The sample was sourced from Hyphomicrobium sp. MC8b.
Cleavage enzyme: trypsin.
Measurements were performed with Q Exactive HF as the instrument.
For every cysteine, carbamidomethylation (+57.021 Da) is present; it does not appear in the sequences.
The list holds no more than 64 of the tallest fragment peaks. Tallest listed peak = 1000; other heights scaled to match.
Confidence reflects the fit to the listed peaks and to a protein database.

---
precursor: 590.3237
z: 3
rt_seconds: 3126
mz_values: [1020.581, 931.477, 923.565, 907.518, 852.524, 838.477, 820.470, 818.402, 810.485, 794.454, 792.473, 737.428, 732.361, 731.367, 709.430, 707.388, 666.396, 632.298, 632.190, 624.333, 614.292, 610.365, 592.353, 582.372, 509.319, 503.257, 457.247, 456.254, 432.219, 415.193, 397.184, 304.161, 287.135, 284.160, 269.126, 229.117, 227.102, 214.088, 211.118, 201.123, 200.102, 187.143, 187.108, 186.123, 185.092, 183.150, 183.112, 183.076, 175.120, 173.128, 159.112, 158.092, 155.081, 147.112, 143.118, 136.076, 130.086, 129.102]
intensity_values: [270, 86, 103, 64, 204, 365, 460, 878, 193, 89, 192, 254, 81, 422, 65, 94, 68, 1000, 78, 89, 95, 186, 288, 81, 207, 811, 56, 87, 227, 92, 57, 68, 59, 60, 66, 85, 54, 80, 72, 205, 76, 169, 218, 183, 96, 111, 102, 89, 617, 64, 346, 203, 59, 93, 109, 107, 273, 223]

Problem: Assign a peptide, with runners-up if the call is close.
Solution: {"LDARPIATLSVEAQER": "99%"}

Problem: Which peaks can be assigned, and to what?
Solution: {"175.12": "y1", "304.16": "y2", "432.22": "y3", "503.26": "y4", "632.30": "y5", "731.37": "y6", "818.40": "y7", "931.48": "y8", "229.12": "b2", "456.25": "b4", "666.40": "b6", "737.43": "b7", "838.48": "b8", "158.09": "y1-NH3", "287.14": "y2-NH3", "415.19": "y3-NH3", "614.29": "y5-H2O", "820.47": "b8-H2O", "1020.58": "b10-H2O", "201.12": "a2", "709.43": "a7", "810.49": "a8", "159.11": "int SV-CO", "187.11": "int SV", "200.10": "int AQ"}

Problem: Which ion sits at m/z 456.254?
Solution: Identity of m/z 456.254: b4 - the first 4 residues (LDAR), charge 1+.

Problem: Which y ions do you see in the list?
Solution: y1, y2, y3, y4, y5, y6, y7 and y8.